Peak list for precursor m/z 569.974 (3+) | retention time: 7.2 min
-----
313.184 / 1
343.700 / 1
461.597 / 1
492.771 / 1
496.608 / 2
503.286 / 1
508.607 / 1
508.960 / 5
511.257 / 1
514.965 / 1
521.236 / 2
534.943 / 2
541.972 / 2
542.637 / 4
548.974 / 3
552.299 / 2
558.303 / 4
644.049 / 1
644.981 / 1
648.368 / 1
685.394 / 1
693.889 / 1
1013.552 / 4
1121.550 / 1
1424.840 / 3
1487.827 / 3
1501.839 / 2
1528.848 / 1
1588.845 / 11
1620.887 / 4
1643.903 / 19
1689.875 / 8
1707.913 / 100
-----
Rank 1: SPKKKESVEKAM(ox)KTT [90%]
Backbone bonds with an ion: 5 of 14 | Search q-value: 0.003 | Source protein: Microtubule-associated protein 1B (Map1b, P15205) | Residues: 2282-2296 | Taxon: Rattus norvegicus | Residues whose order the peaks leave open: P2-K3, K4-E9, K10-K13
Assignments:
1620.89 → y_14
313.18 → b_3
1013.55 → b_9
1487.83 → b_13
1588.85 → b_14
1121.55 → y_10-H2O
1707.91 → precursor

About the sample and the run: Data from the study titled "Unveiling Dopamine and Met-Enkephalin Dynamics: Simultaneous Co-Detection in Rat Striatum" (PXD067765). Sample species: Rattus norvegicus. Released neuropeptides captured on C18 microbeads placed on striatal slices, eluted and analysed by nanoLC-nanoESI-TIMS-MS/MS on a Bruker timsTOF Pro 2. Recorded for this sample: material: striatal slice releasate; extract: C18 microbead capture. The spectra come from peptides that were not subjected to protease digestion. For these measurements the instrument was timsTOF Pro 2.